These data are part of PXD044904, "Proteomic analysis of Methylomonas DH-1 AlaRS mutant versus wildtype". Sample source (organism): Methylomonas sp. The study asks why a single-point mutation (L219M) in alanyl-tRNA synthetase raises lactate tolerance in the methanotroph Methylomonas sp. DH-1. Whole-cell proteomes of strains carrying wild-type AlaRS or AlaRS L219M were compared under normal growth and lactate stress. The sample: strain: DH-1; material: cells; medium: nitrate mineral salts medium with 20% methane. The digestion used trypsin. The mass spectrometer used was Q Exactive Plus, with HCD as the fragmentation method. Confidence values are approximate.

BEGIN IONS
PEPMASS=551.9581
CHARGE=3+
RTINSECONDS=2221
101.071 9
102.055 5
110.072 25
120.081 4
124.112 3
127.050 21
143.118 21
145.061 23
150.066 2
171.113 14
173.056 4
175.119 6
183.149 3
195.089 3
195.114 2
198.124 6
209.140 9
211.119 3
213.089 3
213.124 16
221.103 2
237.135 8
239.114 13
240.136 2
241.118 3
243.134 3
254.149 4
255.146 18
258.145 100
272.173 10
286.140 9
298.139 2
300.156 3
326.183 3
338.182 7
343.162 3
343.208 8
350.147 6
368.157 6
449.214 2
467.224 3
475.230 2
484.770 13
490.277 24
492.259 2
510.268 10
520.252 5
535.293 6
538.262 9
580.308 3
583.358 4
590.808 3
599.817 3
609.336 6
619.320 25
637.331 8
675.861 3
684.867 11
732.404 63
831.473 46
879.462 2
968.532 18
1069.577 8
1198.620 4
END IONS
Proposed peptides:
1. (cam)-DLGLETHVIEFAPR (confidence 0.85)
Molecular formula: C74H116N20O23 | Matched intensity: 80% | Bonds covered: 13 of 13 | Residues the ladder does not order: none
Marked peaks: Imm-E = 102.055 | Imm-H = 110.072 | Imm-F = 120.081 | internal LG-28 = 143.118 | a1 = 145.061 | internal LG = 171.113 | b1 = 173.056 | y1 = 175.119 | internal HV-28 = 209.140 | internal TH-28 = 211.119 | internal TH-18 = 221.103 | internal HV = 237.135 | internal TH = 239.114 | internal LE = 243.134 | y2-17 = 255.146 | a2 = 258.145 | y2 = 272.173 | b2 = 286.140 | internal GLE = 300.156 | y3-17 = 326.183 | internal THV = 338.182 | b3 = 343.162 | y3 = 343.208 | internal ETH-18 = 350.147 | internal ETH = 368.157 | internal ETHV = 467.224 | y8^2 = 484.770 | y4 = 490.277 | y9^2 = 535.293 | y10-18^2 = 590.808 | y10^2 = 599.817 | y5 = 619.320 | y12-18^2 = 675.861 | y12^2 = 684.867 | y6 = 732.404 | y7 = 831.473 | y8 = 968.532 | y9 = 1069.577 | y10 = 1198.620